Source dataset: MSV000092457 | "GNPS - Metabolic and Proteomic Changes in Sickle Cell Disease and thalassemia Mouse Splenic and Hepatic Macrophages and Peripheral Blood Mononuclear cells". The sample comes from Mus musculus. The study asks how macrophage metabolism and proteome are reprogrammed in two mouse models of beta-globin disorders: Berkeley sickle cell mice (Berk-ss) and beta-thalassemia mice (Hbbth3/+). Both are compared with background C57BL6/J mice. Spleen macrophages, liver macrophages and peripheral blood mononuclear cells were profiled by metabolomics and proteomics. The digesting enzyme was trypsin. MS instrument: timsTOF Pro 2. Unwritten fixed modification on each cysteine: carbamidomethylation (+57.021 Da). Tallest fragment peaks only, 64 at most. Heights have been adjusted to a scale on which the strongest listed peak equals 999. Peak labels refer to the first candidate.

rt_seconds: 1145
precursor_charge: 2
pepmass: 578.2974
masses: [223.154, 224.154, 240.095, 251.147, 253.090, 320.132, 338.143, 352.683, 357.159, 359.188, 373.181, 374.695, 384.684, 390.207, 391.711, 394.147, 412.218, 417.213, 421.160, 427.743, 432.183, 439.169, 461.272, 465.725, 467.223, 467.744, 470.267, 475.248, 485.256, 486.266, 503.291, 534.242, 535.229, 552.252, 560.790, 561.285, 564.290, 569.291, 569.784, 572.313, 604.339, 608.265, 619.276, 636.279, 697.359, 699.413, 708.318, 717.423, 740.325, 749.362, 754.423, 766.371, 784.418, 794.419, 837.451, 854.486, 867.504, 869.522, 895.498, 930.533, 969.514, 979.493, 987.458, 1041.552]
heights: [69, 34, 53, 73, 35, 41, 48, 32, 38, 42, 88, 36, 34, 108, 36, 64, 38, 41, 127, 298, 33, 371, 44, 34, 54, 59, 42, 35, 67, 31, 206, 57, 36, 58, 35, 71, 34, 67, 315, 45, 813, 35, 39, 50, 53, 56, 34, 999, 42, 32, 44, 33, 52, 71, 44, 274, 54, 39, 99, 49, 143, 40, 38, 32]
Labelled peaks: 390.207 is y3 +SQR | 503.291 is y4 +L | 604.339 is y5 +T | 717.423 is y6 +L | 854.486 is y7 +H | 427.743 is y7++ | 969.514 is y8 +D | 485.256 is y8++ | 439.169 is b3 +WDH | 552.252 is b4 +L | 373.181 is y3-NH3 | 486.266 is y4-NH3 | 699.413 is y6-H2O | 837.451 is y7-NH3 | 421.160 is b3-H2O | 534.242 is b4-H2O | 374.695 is b6-H2O++ | 569.291 is p-H2O++ | 569.784 is p-NH3++ | 223.154 is int HL-CO | 251.147 is int HL | 253.090 is int DH | 467.223 is int DHLT
Call: WDHLTLSQR
Conf.: 99%
PTMs: none; Monoisotopic mass: 1154.5833 Da; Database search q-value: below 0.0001; Species: Mus musculus; Observed mass: 1154.580 Da; Order not fixed by the main ion series: S7-R9